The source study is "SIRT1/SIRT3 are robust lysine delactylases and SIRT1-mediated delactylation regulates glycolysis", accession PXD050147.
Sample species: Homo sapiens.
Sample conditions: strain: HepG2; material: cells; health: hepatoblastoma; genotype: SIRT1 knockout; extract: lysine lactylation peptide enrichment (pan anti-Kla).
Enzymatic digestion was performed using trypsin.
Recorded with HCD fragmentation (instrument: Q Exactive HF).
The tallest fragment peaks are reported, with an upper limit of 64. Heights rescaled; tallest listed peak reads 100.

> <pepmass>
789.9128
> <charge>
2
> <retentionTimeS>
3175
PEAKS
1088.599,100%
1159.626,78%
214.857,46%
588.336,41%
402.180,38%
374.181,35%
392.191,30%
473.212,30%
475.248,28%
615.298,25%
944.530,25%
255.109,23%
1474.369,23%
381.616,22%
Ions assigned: 1088.599 y10, 1159.626 y11, 588.336 y5, 402.180 b5-18, 473.212 b6-18, 475.248 y4, 944.530 y8, 255.109 b4-18
Top candidate: GGTGFAGSGVK(lac)LQAEK
How sure: tentative, 40%
Precursor neutral mass: 1577.811 Da